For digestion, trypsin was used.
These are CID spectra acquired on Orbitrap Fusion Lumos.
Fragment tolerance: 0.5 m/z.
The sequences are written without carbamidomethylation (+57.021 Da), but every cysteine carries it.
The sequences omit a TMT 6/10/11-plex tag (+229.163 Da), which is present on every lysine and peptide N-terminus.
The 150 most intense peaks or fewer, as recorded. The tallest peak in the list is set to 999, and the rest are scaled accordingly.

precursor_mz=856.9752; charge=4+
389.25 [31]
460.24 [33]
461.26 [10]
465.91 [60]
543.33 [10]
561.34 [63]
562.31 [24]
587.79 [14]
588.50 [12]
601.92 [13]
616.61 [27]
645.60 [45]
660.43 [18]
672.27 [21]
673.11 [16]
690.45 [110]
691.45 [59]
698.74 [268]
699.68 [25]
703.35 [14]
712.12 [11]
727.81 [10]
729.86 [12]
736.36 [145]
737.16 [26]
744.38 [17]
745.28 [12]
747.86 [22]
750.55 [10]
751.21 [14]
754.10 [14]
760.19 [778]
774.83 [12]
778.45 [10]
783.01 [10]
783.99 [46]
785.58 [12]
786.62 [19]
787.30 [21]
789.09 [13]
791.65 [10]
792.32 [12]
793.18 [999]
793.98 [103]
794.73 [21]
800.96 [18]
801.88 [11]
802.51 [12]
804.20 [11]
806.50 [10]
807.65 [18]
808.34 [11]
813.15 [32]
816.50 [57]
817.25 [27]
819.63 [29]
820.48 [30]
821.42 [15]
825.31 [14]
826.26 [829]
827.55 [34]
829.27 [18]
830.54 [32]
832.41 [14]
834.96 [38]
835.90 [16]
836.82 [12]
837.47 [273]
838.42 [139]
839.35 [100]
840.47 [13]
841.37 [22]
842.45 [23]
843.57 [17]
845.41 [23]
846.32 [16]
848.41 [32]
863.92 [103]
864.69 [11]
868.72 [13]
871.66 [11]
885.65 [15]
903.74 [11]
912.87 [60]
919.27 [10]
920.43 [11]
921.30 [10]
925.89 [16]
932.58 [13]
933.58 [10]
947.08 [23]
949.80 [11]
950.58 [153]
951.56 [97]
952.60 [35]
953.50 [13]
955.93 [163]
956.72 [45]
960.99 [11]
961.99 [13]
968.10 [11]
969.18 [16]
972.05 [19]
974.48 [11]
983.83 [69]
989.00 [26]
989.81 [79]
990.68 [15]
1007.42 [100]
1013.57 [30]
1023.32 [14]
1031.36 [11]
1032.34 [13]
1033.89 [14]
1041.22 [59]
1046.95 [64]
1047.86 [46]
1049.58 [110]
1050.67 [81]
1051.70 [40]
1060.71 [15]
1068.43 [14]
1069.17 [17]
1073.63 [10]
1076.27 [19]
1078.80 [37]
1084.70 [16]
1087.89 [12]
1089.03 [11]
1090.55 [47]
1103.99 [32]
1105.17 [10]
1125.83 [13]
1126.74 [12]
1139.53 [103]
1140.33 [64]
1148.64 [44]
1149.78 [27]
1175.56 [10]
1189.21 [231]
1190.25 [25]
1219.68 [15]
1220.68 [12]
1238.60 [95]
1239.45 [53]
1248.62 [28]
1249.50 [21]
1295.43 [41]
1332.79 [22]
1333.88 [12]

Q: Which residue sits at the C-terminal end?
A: Arginine, symbol R.

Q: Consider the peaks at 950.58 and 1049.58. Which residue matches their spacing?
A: Difference 99.00, in line with valine (V) (residue mass 99.07).

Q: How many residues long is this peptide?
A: Its length is 24 residues.

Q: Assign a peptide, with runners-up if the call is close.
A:
* VKEDEDDKTVMDLAVVLFETATLR 99%

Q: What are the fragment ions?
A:
389.25,y3
460.24,y4
461.26,y4 M+1
561.34,y5
562.31,y5 M+1
690.45,y6
691.45,y6 M+1
698.74,b12(3+)
736.36,b13(3+)
760.19,b14(3+)
793.18,b15(3+)
820.48,y7-NH3
821.42,y7-NH3 M+1
826.26,b16(3+)
837.47,y7
838.42,y7 M+1
950.58,y8
951.56,y8 M+1
955.93,b19(3+)
1049.58,y9
1050.67,y9 M+1
1139.53,b14(2+)
1148.64,y10
1149.78,y10 M+1
1238.60,b16(2+)
1332.79,y12
1333.88,y12 M+1

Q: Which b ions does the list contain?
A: b12, b13, b14, b15, b16 and b19.

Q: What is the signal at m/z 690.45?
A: The ion y6 accounts for m/z 690.45: the last 6 residues (ETATLR), charge 1+.

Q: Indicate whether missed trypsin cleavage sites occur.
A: 2 found, after K2 and K8.

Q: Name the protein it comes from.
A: Endoplasmin (Hsp90b1, Q66HD0), residues 701 to 724.